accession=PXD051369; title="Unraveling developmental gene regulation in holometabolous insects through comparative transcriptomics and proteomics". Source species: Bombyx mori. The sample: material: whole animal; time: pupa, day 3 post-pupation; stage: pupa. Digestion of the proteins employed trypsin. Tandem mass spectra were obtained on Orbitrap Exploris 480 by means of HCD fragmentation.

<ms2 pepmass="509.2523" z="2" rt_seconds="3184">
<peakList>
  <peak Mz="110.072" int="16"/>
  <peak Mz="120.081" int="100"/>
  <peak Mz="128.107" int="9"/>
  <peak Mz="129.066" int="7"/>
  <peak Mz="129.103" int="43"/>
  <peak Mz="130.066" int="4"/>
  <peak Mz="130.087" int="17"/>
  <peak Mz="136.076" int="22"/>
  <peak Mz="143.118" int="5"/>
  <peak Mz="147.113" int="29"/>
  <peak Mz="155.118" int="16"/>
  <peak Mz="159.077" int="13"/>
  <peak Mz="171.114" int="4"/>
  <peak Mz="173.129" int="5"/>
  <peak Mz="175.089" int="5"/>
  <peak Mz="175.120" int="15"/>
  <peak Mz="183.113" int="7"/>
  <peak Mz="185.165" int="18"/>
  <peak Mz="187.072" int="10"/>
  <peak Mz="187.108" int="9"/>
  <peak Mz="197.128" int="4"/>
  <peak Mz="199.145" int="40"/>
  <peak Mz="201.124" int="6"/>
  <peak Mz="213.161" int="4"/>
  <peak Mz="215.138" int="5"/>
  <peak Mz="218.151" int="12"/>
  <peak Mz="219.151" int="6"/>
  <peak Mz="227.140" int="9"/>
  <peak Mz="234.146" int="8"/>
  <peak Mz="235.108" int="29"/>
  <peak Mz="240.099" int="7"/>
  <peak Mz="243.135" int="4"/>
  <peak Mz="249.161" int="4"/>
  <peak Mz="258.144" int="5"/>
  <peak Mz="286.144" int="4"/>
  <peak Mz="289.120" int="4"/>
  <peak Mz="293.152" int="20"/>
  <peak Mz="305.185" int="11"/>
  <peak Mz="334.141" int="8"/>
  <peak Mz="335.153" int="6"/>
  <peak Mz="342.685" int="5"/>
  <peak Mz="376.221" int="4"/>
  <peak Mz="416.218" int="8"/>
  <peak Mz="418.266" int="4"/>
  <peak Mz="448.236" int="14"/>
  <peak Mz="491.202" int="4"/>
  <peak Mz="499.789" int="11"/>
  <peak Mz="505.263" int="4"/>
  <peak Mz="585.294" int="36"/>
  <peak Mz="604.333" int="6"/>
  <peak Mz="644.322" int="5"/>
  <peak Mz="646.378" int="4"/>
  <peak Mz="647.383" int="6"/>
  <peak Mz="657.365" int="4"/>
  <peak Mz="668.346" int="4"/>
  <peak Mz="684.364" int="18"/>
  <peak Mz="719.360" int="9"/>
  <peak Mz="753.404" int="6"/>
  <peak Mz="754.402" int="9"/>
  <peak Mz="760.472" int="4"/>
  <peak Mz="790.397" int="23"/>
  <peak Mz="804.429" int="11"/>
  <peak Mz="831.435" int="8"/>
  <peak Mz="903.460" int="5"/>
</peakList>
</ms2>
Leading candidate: DAFVHLC[Carbamidomethyl]R, 0.99
Molecular formula: C44H68N14O12S | Mass error: +3.8 ppm | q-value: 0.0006 | Species: Bombyx mori | Neutral mass: 1016.490 Da | Stretches of unproven order: D1-A2
Fragment assignments:
  110.072 imm H
  120.081 imm F
  159.077 a2
  175.120 y1
  187.072 b2
  293.152 y4 2+
  334.141 b3
  335.153 y2
  342.685 y5 2+
  416.218 y6 2+
  448.236 y3
  585.294 y4
  684.364 y5
  831.435 y6